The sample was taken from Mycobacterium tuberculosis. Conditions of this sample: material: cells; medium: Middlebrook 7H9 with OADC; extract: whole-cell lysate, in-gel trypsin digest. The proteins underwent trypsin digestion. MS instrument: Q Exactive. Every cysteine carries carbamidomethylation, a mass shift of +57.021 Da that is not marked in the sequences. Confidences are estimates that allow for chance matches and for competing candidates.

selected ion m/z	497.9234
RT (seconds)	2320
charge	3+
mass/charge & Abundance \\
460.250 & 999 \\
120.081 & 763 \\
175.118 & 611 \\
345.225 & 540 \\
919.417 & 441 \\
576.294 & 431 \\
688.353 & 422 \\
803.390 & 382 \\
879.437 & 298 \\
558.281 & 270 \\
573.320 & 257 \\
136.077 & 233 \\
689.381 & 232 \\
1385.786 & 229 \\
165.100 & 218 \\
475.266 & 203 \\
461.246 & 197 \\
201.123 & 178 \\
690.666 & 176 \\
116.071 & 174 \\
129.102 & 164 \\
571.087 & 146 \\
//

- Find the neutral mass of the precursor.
  The value is 1490.748 Da, the product of (m/z − 1.00728) and 3.

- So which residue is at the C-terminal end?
  Arginine (R).

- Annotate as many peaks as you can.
  175.12 -> y1, 345.23 -> y3, 460.25 -> y4, 688.35 -> y6, 803.39 -> y7, 576.29 -> b5, 689.38 -> b6, 919.42 -> b8, 558.28 -> b5-H2O, 201.12 -> SL internal, 120.08 -> immonium F

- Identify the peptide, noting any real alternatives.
  RFQGSLDDLDAVR (secure, 99%)

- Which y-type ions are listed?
  y1, y3, y4, y6 and y7.

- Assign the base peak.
  At m/z 460.250 the ion is y4, which denotes the last 4 residues (DAVR), charge 1+.

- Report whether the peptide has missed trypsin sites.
  1, after R1.

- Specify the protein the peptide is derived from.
  Indole-3-glycerol phosphate synthase (trpC, P9WFX7), residues 97 to 109.